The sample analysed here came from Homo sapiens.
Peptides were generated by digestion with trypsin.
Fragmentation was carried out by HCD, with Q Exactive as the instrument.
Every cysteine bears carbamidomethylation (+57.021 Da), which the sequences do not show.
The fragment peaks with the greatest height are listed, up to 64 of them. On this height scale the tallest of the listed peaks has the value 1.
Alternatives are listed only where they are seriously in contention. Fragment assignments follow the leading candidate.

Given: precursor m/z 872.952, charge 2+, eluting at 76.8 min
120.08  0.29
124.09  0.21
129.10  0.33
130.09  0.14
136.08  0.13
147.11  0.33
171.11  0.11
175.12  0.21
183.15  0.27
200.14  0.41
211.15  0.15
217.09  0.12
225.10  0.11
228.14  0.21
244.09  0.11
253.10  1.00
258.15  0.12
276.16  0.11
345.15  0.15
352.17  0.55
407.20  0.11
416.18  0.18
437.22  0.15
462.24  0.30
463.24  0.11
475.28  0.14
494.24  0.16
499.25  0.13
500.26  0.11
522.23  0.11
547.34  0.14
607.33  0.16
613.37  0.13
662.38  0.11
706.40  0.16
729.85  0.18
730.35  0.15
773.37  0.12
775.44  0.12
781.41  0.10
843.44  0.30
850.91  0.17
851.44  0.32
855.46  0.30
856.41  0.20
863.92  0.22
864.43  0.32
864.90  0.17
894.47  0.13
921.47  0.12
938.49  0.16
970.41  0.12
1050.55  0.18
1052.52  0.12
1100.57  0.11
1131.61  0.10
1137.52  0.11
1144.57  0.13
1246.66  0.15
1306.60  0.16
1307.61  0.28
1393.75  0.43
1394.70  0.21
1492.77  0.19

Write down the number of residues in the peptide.
Length: 15 residues.

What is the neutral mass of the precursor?
Neutral mass: 1743.889 Da; formula: (m/z − 1.00728) × 2.

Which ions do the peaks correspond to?
147.11 is y1 +K, 547.34 is y5, 662.38 is y6 +D, 1131.61 is y10, 1246.66 is y11 +D, 1393.75 is y12 +F, 1492.77 is y13 +V, 253.10 is b2 +DH, 352.17 is b3 +V, 970.41 is b8, 129.10 is y1-H2O, 130.09 is y1-NH3, 225.10 is a2, 864.43 is precursor-NH3^2, 120.08 is imm. F

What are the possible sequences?
DHVFDEQVIDSLTVK
P(correct): 0.99

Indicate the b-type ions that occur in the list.
b2, b3 and b8.